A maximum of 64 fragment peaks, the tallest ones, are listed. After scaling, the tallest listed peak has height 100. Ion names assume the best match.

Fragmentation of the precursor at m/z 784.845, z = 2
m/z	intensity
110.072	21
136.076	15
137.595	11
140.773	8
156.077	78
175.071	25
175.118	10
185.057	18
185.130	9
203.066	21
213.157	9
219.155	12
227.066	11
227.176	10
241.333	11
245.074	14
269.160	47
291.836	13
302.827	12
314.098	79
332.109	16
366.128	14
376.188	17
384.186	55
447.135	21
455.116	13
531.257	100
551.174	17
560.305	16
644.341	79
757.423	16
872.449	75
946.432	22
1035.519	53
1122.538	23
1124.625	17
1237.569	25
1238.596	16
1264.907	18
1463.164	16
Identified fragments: 156.077 (y1 +H), 269.160 (y2 +L), 384.186 (y3 +D), 531.257 (y4 +F), 644.341 (y5 +I), 757.423 (y6 +I), 872.449 (y7 +D), 1035.519 (y8 +Y), 1122.538 (y9 +S), 1237.569 (y10 +D), 203.066 (b2 +DS), 332.109 (b3 +E), 447.135 (b4 +D), 185.057 (b2-H2O), 314.098 (b3-H2O), 175.071 (a2), 227.066 (int. ED-H2O), 227.176 (int. II), 245.074 (int. ED), 366.128 (int. DSY), 376.188 (int. IFD), 110.072 (imm. H), 136.076 (imm. Y)
ID: DSEDSYDIIFDLH - 99%
Modified residues: none | Monoisotopic mass: 1567.6678 Da | From protein: Aspartoacylase (ASPA, P45381) | Neutral mass: 1567.675 Da | Residues whose order the peaks leave open: D1-S2

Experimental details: Sample from Homo sapiens. Fragmented by HCD.